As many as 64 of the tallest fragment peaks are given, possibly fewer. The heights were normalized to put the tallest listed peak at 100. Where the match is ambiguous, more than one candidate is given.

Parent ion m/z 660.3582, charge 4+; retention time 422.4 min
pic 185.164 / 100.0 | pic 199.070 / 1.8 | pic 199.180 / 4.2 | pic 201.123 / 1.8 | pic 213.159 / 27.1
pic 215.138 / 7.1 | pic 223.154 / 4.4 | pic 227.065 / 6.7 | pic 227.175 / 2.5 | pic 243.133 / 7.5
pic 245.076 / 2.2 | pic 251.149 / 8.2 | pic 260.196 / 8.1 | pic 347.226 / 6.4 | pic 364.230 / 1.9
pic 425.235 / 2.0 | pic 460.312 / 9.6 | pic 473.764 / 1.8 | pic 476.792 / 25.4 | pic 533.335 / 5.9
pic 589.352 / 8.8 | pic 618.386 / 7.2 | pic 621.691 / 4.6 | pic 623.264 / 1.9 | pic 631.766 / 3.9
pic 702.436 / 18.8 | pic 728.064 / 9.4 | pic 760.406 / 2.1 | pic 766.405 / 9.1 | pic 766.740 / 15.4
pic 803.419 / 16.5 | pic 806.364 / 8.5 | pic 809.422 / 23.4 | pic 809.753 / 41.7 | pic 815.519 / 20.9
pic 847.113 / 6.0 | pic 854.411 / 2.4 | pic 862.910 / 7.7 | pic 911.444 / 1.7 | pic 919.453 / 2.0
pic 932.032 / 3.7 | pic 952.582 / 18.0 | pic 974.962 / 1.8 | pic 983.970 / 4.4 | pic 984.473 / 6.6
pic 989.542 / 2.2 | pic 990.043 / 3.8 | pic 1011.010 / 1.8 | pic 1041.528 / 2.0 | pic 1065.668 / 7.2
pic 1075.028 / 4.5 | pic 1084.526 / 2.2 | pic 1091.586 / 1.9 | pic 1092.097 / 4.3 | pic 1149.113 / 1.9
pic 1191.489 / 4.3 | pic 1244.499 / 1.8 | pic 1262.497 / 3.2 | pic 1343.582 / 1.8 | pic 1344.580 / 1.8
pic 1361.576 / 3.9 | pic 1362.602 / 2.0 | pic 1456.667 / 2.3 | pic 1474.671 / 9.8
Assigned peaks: a2 at 185.164 | y21+++ isotope at 809.753 | b2 at 213.159 | y8++ at 476.792 | y21+++ at 809.422 | y7 at 815.519 | y6 at 702.436 | y8 at 952.582 | y20+++ isotope at 766.740 | b13 at 1474.671 | y4 at 460.312 | y19+++ at 728.064 | y20+++ at 766.405 | y5 at 589.352 | LH internal at 251.149 | y2 at 260.196 | IE internal at 243.133 | y9 at 1065.668 | y11++ at 618.386 | IE-CO internal at 215.138 | ED-H2O internal at 227.065 | y3 at 347.226 | y22+++ at 847.113 | y9++ at 533.335 | y16+++ at 621.691 | LH-CO internal at 223.154 | y19++ isotope at 1092.097 | LI-CO internal at 199.180 | y17++ isotope at 990.043 | y16++ at 932.032 | LI internal at 227.175 | b13-H2O at 1456.667 | ED internal at 245.076 | y17++ at 989.542 | y19++ at 1091.586 | LHL internal at 364.230 | y20++ at 1149.113 | LS internal at 201.123
Call: VIEDGFDQDRIDAVLHLIELSLK
How sure: 99%
Modified residues: none
Intensity explained: 83%
Bonds covered: 16 of 22
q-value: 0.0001
Protein match: Presequence protease, mitochondrial (TRIADDRAFT_25744, B3RYN5)
Residues: 376-398

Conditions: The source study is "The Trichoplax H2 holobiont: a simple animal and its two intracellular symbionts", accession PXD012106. Sample from Trichoplax sp. H2. Sample details: material: whole animals. Cleaved with trypsin. Note that the data were acquired on Q Exactive with HCD fragmentation.